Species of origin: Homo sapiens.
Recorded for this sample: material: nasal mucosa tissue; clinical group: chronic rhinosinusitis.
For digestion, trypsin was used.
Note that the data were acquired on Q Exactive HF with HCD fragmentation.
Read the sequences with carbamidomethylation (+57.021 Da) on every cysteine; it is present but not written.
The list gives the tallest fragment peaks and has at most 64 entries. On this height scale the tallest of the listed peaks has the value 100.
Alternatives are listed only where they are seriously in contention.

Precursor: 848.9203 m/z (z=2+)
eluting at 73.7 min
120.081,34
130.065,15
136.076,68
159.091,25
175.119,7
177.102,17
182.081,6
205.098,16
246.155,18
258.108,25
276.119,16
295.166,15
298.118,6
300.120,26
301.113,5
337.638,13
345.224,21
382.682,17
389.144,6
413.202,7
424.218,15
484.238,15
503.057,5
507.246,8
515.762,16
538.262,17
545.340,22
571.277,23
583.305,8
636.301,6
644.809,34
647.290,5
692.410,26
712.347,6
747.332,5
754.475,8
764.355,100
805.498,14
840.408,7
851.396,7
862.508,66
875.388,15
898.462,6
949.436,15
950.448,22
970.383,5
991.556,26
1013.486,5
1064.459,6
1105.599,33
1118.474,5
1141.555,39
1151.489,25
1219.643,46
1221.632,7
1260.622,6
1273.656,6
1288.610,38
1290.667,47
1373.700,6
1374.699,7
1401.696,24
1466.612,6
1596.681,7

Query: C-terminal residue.
R (arginine).

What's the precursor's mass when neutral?
1695.826 Da, i.e. (m/z − 1.00728) × 2.

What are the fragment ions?
120.08 Imm-F, 175.12 y1, 246.16 y2, 258.11 b3-H2O, 276.12 b3, 301.11 internal NEG, 345.22 y3, 389.14 b4-H2O, 545.34 y5, 692.41 y6, 805.50 y7, 840.41 parent-NH3++, 862.51 y8, 991.56 y9, 1105.60 y10, 1219.64 y11, 1273.66 y12-NH3, 1290.67 y12

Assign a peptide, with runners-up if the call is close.
SSTMANNEGLFSLVAR, probability 0.99

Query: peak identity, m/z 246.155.
m/z 246.155 is identified as y2, representing the last 2 residues (AR), charge 1+.

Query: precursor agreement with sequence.
The computed m/z is 848.9198; the error is therefore +0.6 ppm.